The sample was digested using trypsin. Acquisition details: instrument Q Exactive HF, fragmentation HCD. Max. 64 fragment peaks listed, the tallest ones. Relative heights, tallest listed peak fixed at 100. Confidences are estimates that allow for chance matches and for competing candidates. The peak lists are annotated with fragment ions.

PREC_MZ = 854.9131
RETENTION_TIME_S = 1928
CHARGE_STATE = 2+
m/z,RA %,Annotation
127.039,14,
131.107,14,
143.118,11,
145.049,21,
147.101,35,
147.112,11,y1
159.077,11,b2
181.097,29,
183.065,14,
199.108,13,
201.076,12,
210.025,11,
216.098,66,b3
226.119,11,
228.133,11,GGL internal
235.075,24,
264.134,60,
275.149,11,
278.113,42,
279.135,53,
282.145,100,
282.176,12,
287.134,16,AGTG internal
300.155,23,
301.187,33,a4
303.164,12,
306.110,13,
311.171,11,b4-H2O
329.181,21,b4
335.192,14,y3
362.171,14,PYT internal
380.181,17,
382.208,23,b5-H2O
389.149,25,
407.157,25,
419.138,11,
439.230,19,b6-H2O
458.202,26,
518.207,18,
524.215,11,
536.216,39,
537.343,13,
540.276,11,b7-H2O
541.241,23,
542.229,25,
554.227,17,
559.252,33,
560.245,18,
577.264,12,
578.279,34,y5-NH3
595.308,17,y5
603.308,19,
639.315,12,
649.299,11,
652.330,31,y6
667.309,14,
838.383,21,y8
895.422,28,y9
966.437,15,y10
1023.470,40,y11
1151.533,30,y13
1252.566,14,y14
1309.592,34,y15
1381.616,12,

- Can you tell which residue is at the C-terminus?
  Lysine [K].

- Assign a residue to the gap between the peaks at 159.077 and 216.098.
  The spacing of 57.021 matches glycine (G), whose residue mass is 57.021.

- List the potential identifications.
  - TGGLAGTGAGAGGEGPYTSK - 99%

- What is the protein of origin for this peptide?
  Flagellar associated protein (CHLRE_06g268650v5, A0A2K3DN67), residues 320 to 339.